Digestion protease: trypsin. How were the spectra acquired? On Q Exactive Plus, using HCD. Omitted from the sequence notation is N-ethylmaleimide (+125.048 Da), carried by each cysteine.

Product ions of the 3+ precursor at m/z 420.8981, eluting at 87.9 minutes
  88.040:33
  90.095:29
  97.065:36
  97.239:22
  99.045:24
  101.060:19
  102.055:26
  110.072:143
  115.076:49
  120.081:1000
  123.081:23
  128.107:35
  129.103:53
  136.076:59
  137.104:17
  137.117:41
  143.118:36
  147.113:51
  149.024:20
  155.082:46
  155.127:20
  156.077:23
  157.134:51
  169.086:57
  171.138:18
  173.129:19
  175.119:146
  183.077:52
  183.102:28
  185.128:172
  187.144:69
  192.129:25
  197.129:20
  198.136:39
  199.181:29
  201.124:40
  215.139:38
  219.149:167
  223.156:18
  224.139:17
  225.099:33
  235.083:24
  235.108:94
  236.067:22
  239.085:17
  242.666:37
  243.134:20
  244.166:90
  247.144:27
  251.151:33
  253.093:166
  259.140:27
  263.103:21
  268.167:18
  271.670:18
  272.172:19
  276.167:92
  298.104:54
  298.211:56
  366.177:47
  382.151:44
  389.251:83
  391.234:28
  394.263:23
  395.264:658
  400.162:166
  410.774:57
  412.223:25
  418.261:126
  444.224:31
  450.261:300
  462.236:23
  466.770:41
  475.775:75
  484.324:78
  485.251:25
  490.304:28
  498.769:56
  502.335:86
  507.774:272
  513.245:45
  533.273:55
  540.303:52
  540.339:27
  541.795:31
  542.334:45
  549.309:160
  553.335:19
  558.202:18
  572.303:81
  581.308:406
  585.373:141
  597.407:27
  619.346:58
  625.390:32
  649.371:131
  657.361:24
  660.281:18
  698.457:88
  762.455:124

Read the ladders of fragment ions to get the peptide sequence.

The precursor has m/z 420.8981 and charge 3+, which gives a neutral mass of 1259.672 Da.

In the y series, reading runs from the C-terminus and begins at water plus a proton (19.018):
y1 175.119: +156.101 = R
y2 276.167: +101.048 = T
y3 389.251: +113.084 = L/I
y4 502.335: +113.084 = L/I
y5 649.371: +147.036 = M(+15.99)
y6 762.455: +113.084 = L/I
Last y ion to MH+: 498.22 = unidentified residues

So far the sequence reads [gap 498.22]LM[Oxidation]LLTR, with masses in place of the unread parts. Any L could be I.

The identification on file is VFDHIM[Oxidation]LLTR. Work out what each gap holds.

VFDH accounts for the 498.22 gap (calc. 498.223).
Its calculated mass is 1259.670 Da, and the precursor gives 1259.672.

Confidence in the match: 99%
Marked peaks: y1+ = 175.119; y2+ = 276.167; y3+ = 389.251; y4+ = 502.335; y5+ = 649.371; y6+ = 762.455; y7++ = 450.261; y8++ = 507.774; y9++ = 581.308; b2+ = 247.144; y2-NH3+ = 259.140; y4-H2O+ = 484.324; y4-H2O++ = 242.666; y5-CH4SO+ = 585.373; y6-CH4SO+ = 698.457; y7-CH4SO++ = 418.261; y8-CH4SO++ = 475.775; y8-H2O++ = 498.769; y9-CH4SO++ = 549.309; y9-H2O++ = 572.303; a2+ = 219.149; internal LT-CO = 187.144; internal LT-H2O = 197.129; internal LT = 215.139; internal HI-CO = 223.156; internal DH-CO = 225.099; internal FD-CO = 235.108; internal HI = 251.151; internal DH = 253.093; internal FD = 263.103; internal DHI = 366.177; internal FDH = 400.162; internal FDHI = 513.245; Imm-D = 88.040; Imm-H = 110.072; Imm-F = 120.081